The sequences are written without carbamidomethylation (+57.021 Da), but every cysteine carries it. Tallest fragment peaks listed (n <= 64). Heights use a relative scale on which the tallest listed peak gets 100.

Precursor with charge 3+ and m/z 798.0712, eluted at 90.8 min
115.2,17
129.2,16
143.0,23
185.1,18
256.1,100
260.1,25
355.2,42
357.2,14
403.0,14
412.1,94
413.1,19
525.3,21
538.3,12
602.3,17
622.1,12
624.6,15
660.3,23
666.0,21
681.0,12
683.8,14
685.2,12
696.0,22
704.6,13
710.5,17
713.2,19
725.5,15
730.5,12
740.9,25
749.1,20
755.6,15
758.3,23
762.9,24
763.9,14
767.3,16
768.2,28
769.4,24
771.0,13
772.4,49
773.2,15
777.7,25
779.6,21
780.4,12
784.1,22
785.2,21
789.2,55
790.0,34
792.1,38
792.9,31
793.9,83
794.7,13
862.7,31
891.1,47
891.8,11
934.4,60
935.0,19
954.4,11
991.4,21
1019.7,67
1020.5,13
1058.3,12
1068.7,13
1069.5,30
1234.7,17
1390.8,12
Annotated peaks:
mz,ion
260.1,y2
538.3,y4
1234.7,y10
1390.8,y12
696.0,y12^2
862.7,y15^2
891.1,y16^2
934.4,y17^2
991.4,y18^2
1019.7,y19^2
1069.5,y20^2
713.2,y20^3
143.0,b1
256.1,b2
355.2,b3
412.1,b4
525.3,b5
357.2,y3-H2O
792.1,precursor-H2O^3
413.1,b4 13C
Candidate peptides: {"(+43.01)-VIVGISGGEFGVQCHVTAYDLK": "90%"}
Molecular formula: C106H166N28O33S; Theoretical neutral mass: 2391.1893 Da; Cleavages seen: 11 of 21; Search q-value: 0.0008; Precursor neutral mass: 2391.192 Da; Order not shown by the fragments: G8-F10, G11-V12, Q13-A18, Y19-D20, L21-K22

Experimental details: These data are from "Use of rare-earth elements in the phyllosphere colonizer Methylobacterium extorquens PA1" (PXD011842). Biological source: Methylorubrum extorquens PA1. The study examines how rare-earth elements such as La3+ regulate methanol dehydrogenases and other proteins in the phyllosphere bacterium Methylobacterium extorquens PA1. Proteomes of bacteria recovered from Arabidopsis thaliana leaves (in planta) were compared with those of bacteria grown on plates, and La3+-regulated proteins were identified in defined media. Experimental condition: strain: PA1; material: bacterial cells; setting: in planta (Arabidopsis thaliana phyllosphere). Protease for the digest: trypsin. How were the spectra acquired? On Orbitrap Fusion, using HCD. Fragments were measured at unit resolution, so match them within 0.5 m/z.